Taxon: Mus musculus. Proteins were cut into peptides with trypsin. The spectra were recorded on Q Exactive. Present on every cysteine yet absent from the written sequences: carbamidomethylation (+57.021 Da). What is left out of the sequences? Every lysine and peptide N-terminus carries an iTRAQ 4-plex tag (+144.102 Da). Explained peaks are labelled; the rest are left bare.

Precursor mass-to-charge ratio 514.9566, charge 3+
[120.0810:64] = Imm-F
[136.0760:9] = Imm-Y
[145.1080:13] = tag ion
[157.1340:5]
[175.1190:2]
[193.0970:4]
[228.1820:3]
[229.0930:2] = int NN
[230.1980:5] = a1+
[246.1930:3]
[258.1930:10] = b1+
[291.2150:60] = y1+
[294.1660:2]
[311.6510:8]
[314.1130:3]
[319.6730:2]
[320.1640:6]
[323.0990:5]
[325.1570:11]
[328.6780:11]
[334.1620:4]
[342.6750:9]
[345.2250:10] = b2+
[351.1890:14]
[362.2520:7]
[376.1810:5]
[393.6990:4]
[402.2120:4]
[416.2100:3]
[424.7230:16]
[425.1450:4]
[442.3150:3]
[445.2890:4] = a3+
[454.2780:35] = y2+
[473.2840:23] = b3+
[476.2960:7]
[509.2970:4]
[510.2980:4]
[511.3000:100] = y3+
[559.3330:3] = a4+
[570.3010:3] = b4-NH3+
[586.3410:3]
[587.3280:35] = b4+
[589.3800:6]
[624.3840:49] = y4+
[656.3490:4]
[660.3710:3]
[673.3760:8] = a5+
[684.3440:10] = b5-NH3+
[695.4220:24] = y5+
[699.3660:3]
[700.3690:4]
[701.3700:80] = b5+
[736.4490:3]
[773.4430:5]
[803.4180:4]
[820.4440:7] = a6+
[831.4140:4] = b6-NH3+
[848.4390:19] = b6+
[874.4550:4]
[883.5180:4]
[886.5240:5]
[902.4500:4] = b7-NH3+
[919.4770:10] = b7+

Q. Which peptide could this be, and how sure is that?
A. LSQNNFALGYK
ID confidence: secure